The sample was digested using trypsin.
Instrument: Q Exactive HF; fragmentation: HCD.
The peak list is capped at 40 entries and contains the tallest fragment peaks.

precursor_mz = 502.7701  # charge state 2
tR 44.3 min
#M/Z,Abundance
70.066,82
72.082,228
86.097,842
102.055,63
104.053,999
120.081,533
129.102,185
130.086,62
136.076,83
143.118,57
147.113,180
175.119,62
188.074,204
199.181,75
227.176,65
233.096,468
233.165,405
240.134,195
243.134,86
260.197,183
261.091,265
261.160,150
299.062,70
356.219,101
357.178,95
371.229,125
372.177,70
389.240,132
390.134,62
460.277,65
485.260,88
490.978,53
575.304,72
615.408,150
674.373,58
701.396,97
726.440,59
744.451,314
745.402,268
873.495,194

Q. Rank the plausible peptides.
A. {"MEELLELK": "firm, 99%"}

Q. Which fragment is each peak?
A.
ion	m/z
Imm-M	104.05
Imm-L/I	86.10
a2	233.10
y6	744.45
b2	261.09
y7	873.50
y1-H2O	129.10
y2	260.20
y1	147.11
y5	615.41
y3	389.24
y3-H2O	371.23
int. ELL	356.22
int. EELL	485.26
int. EL	243.13
int. LL-CO	199.18
int. EEL	372.18
int. LL	227.18
Imm-E	102.06
b3	390.13
y1-NH3	130.09
y6-H2O	726.44

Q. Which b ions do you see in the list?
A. b2 and b3.

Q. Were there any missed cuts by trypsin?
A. None present.

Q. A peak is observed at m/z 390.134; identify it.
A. The ion b3 gives the peak at m/z 390.134; it corresponds to the first 3 residues (MEE), charge 1+.